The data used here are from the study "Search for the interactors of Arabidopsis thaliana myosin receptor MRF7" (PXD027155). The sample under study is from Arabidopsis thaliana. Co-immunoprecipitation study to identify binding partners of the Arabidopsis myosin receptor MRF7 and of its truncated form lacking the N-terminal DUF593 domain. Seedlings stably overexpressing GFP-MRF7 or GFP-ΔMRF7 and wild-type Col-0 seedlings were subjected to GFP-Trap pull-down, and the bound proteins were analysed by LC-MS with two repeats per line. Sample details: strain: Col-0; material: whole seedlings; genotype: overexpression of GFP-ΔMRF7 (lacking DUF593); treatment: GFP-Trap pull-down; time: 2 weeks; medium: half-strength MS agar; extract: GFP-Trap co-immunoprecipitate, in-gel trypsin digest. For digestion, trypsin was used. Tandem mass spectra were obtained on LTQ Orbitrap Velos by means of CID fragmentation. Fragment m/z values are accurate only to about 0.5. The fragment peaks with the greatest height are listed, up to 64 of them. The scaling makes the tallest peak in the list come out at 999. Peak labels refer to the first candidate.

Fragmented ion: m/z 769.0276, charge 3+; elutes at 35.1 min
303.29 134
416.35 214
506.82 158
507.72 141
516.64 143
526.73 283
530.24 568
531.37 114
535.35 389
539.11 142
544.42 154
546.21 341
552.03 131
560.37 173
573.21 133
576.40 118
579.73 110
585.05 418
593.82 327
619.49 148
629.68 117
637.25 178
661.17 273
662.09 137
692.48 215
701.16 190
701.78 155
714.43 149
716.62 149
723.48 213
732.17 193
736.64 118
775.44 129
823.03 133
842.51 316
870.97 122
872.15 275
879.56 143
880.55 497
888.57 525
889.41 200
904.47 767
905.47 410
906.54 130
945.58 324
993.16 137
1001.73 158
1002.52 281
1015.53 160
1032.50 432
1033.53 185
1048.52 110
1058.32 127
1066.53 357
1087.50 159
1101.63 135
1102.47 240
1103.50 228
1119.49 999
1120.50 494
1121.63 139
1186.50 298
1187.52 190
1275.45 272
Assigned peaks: 303.29: y2, 416.35: y3, 530.24: y4, 775.44: y6, 904.47: y7, 1032.50: y8, 1119.49: y9, 560.37: y9++, 1275.45: y11, 880.55: y16++, 546.21: b4, 714.43: b6, 1087.50: b10, 544.42: b10++, 1186.50: b11, 593.82: b11++, 637.25: b12++, 701.16: b13++, 888.57: b16++, 945.58: b17++, 1102.47: y9-NH3, 723.48: y13-H2O++, 535.35: b10-H2O++, 692.48: b13-H2O++, 879.56: b16-H2O++, 993.16: b18-H2O++, 823.03: b15++ or y15-H2O++, 531.37: y4 13C, 905.47: y7 13C, 1033.53: y8 13C, 1120.50: y9 13C, 1187.52: b11 13C
Proposed peptides:
1. C[+71.0371]NKEPAQTSGVSQENMNLQR (0.70)